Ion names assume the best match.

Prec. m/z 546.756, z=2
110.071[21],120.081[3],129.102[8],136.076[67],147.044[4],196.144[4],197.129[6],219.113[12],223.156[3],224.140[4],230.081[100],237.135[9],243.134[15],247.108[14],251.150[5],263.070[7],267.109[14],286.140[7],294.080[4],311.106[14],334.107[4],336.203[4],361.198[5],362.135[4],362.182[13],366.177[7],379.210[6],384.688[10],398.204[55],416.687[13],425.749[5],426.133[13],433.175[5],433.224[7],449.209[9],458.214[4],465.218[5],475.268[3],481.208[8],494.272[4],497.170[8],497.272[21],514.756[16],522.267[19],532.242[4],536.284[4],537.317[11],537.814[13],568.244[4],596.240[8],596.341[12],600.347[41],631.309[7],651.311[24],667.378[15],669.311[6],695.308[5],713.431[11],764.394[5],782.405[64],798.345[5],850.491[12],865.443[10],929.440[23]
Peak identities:
mz,ion
110.071,Imm-H
136.076,Imm-Y
237.135,internal-VH
243.134,y2-H2O
247.108,b2-CH4SO
263.070,internal-M[Oxidation]D
267.109,internal-HE
286.140,internal-DAV
311.106,b2
334.107,internal-M[Oxidation]DA
336.203,internal-VVH
362.135,b3-CH4SO
366.177,internal-VHE
398.204,y3
416.687,b7(2+)
426.133,b3
433.175,b4-CH4SO
481.208,b8(2+)
497.170,b4
497.272,y4
514.756,precursor-CH4SO(2+)
532.242,b5-CH4SO
568.244,a5
596.240,b5
596.341,y5
631.309,b6-CH4SO
667.378,y6
695.308,b6
764.394,y7-H2O
782.405,y7
865.443,y8-CH4SO
929.440,y8
What it could be: {"YM[Oxidation]DAVVHEI": 0.99}
Modified residues: oxidation on M2; Share of listed intensity explained: 56%; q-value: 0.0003; Protein: Cytochrome P450 2E1 (CYP2E1, P05181); Residues: 349-357; Measured neutral mass: 1091.497 Da; Residues the ladder does not order: none

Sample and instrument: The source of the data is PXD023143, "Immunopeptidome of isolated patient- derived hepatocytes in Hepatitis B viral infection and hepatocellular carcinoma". The sample analysed here came from Homo sapiens. Experimental condition: extract: HLA-I bound peptides (immunoprecipitation). Peptides analyzed as is, no protease digest. Fragmentation: HCD; instrument: Orbitrap Fusion Lumos.